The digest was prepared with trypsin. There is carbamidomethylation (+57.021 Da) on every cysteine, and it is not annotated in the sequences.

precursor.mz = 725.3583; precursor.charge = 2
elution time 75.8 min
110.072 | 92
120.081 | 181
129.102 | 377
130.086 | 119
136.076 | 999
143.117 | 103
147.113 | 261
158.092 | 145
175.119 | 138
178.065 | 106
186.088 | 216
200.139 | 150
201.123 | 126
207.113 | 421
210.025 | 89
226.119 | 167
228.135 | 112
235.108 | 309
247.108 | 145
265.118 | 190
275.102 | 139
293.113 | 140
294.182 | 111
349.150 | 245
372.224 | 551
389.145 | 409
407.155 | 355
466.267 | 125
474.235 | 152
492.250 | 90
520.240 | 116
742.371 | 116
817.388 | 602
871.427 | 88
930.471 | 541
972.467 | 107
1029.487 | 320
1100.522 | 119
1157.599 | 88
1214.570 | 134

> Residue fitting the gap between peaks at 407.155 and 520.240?
That is a gap of 113.085, so it matches leucine or isoleucine (L/I) (residue mass 113.084).

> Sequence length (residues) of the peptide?
Residue count: 12.

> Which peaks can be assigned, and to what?
147.113 (y1 +K); 372.224 (y3 +PQ); 817.388 (y7); 930.471 (y8 +I); 1157.599 (y10 +NI); 293.113 (b2 +EY); 407.155 (b3 +N); 520.240 (b4 +I); 129.102 (y1-H2O); 130.086 (y1-NH3); 275.102 (b2-H2O); 389.145 (b3-H2O); 265.118 (a2); 200.139 (internal NI-CO); 226.119 (internal PQ); 228.135 (internal NI); 136.076 (Y immonium)

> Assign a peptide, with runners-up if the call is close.
EYNIIGCVEPQK
ID confidence: very high, 99%
Other possibilities: none in contention

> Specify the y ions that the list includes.
y1, y3, y7, y8 and y10.